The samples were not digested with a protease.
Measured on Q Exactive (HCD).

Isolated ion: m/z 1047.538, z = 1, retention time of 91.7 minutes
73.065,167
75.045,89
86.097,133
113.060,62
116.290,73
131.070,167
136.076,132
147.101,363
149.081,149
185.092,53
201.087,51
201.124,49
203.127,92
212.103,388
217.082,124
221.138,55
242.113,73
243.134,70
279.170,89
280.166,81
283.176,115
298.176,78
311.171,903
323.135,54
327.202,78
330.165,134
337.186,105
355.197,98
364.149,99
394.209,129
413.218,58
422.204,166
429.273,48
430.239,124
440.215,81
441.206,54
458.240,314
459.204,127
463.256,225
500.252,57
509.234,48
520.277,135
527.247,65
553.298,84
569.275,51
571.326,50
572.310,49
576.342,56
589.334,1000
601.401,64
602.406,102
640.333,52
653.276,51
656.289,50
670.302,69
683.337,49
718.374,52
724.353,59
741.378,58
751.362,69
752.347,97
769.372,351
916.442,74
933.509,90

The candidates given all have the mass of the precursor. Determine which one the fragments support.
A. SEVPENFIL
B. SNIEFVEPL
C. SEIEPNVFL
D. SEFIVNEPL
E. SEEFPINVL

Answer: C

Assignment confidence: 0.99
Assignments:
m/z 86.10: imm(L/I)
m/z 217.08: b2+
m/z 279.17: y2+
m/z 311.17: int(PNV)
m/z 330.17: b3+
m/z 440.22: int(EPNV)
m/z 458.24: int(PNVF)
m/z 459.20: b4+
m/z 572.31: y5-NH3+
m/z 589.33: y5+
m/z 653.28: b6-NH3+
m/z 670.30: b6+
m/z 718.37: y6+
m/z 741.38: a7+
m/z 751.36: b7-H2O+
m/z 752.35: b7-NH3+
m/z 769.37: b7+
m/z 916.44: b8+
Another precursor seems to contribute: AEYYGPSLF, charge 1, m/z 1046.48; its peaks: b2+ 201.09, b3+ 364.15, y4+ 463.26, y5+ 520.28, y6+ 683.34